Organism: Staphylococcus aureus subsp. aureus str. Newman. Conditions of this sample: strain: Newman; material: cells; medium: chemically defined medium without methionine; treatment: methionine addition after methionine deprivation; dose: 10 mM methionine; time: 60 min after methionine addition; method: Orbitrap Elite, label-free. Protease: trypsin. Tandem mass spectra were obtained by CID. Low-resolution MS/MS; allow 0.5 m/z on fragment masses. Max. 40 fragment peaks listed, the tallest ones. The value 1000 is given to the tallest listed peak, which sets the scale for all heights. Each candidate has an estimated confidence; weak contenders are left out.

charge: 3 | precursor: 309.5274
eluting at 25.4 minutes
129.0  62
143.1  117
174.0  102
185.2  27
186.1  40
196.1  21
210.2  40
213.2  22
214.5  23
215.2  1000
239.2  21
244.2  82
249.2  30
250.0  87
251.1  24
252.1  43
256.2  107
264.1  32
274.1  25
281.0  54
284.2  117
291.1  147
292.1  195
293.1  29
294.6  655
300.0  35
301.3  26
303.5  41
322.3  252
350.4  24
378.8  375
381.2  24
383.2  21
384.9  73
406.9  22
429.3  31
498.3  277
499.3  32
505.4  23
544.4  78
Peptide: [Carbamidomethyl]-ILVDGKPK (75%)
Precursor neutral mass: 925.560 Da
Peaks accounted for:
129.0  62 = ?
143.1  117 = ?
174.0  102 = ?
185.2  27 = ?
186.1  40 = ?
196.1  21 = ?
210.2  40 = ?
213.2  22 = ?
214.5  23 = ?
215.2  1000 = y4++
239.2  21 = ?
244.2  82 = y2
249.2  30 = ?
250.0  87 = b4++
251.1  24 = ?
252.1  43 = ?
256.2  107 = a2
264.1  32 = ?
274.1  25 = ?
281.0  54 = ?
284.2  117 = b2
291.1  147 = ?
292.1  195 = ?
293.1  29 = ?
294.6  655 = ?
300.0  35 = ?
301.3  26 = ?
303.5  41 = ?
322.3  252 = y6++
350.4  24 = ?
378.8  375 = y7++
381.2  24 = ?
383.2  21 = ?
384.9  73 = ?
406.9  22 = ?
429.3  31 = y4
498.3  277 = b4
499.3  32 = b4 isotope
505.4  23 = ?
544.4  78 = y5